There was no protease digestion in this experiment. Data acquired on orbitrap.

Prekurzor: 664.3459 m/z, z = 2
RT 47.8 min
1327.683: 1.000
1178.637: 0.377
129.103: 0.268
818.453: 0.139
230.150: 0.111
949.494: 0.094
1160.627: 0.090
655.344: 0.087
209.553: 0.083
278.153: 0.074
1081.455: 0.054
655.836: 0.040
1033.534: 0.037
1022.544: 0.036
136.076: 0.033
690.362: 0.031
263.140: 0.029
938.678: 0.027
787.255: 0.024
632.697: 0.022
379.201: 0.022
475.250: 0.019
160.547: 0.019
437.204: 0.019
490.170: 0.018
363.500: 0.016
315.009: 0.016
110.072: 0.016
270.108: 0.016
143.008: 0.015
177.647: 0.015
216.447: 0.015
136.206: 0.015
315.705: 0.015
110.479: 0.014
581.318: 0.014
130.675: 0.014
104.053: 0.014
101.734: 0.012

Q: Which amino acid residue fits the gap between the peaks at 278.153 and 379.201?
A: It works out to 101.048, which fits threonine (T) (residue mass 101.048).

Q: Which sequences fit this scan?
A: QRYEIKMTKM
Match confidence: very strong, 99%

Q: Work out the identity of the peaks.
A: M immonium = 104.053, Y immonium = 136.076, y2 = 278.153, y3 = 379.201, b7(2+) = 475.250, precursor-18(2+) = 655.344, precursor-17(2+) = 655.836, b5 = 690.362, b6 = 818.453, b7 = 949.494, b9-18 = 1160.627, b9 = 1178.637, precursor = 1327.683

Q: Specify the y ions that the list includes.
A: y2 and y3.

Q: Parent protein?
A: Metalloproteinase inhibitor 1 (TIMP1, P01033), residues 59 to 68.

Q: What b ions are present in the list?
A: b5, b6, b7 and b9.